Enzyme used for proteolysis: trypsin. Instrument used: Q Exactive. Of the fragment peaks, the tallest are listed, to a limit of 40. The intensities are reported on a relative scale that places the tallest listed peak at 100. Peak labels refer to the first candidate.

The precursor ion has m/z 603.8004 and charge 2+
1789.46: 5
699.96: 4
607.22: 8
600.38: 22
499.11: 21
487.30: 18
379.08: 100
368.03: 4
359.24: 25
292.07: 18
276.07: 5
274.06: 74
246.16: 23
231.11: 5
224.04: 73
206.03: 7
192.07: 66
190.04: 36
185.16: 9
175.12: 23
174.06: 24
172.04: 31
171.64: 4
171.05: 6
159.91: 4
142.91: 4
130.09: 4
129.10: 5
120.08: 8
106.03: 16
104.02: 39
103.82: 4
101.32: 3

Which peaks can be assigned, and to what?
y1 +R 175.12; y2 +A 246.16; y3 +L 359.24; y4 +Q 487.30; y5 +L 600.38; b5 607.22; a2 231.11; immonium F 120.08

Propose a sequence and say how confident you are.
(-17.03)-QFSNM(+15.99)LQLAR - 0.99

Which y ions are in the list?
y1, y2, y3, y4 and y5.

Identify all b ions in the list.
b5.